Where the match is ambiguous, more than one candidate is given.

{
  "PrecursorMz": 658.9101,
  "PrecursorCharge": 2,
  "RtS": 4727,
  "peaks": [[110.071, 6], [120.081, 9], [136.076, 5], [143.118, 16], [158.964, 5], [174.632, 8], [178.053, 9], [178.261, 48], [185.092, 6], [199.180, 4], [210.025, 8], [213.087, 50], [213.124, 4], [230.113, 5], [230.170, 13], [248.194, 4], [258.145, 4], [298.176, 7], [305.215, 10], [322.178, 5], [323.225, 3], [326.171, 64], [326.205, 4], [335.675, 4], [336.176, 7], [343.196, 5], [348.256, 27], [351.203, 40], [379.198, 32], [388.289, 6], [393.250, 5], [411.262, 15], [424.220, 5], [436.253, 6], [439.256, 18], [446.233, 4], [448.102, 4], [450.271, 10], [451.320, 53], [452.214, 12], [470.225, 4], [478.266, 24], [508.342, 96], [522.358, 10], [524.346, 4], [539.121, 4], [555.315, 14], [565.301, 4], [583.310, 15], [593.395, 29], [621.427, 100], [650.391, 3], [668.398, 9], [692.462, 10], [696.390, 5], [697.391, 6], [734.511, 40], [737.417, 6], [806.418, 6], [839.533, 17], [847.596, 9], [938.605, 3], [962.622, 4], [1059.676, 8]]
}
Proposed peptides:
1. SGLPDLILGK[TMTpro] - 99%
Elemental formula: C54[13C]7H106N12[15N]2O17 | Protein's organism: Mus musculus | Precursor neutral mass: 1315.806 Da
Assigned peaks: 621.427 -> y3, 508.342 -> y2, 326.171 -> internal LPD, 451.320 -> y1, 734.511 -> y4, 439.256 -> internal LPDL, 583.310 -> b6, 555.315 -> a6, 452.214 -> b5-H2O, 305.215 -> intact tag, 668.398 -> a7, 847.596 -> y5, 1059.676 -> y7, 696.390 -> b7, 470.225 -> b5, 258.145 -> b3, 962.622 -> y6, 565.301 -> b6-H2O, 650.391 -> parent-NH3 2+

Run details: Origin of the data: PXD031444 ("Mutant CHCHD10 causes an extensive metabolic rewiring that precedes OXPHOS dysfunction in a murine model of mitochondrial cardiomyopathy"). Material from Mus musculus was analysed. Experimental condition: material: heart. Protein cleavage by trypsin. The spectra come from Orbitrap Fusion Lumos, and fragmentation was by HCD.